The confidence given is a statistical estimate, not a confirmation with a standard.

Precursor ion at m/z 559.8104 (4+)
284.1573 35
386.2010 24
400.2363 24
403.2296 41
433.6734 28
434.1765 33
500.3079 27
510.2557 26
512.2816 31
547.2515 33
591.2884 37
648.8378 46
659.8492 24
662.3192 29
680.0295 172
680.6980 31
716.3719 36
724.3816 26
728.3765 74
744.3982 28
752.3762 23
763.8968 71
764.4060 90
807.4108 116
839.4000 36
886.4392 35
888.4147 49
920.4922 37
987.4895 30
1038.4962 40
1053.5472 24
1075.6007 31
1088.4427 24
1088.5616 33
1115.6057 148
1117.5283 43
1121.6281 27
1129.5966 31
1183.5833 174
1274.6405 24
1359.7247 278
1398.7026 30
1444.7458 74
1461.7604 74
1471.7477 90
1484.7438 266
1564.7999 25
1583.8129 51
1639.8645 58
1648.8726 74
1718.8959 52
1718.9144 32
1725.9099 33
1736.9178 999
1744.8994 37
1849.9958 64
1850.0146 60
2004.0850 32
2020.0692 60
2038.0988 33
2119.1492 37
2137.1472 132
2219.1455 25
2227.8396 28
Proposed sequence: VVSTLPITHQD(-18.01)WLRGKEFK (15%); or VVSTLPITHQDWLRGKE(-18.01)FK (10%); or VVSTLPIT(-18.01)HQDWLRGKEFK (5%); or other (70%)
Measured neutral mass: 2235.212 Da
Assignments, taking the likeliest candidate: 500.3079: b5, 680.0295: y17+++, 728.3765: b13-NH3++, 763.8968: y12++, 1359.7247: b12, 1639.8645: y13, 1718.9144: y14-H2O, 1736.9178: y14, 1850.0146: y15, 2020.0692: y17-H2O, 2038.0988: y17, 2119.1492: y18-H2O, 2137.1472: y18

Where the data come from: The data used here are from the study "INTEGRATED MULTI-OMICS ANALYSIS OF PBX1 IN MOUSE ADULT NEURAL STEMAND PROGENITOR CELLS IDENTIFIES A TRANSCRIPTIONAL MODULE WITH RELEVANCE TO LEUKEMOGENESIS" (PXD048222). The sample analysed here came from Mus musculus. Peptides were generated by digestion with trypsin. The instrument used was timsTOF Pro 2. Fragment peaks have been charge-reduced to 1+ wherever their charge could be determined.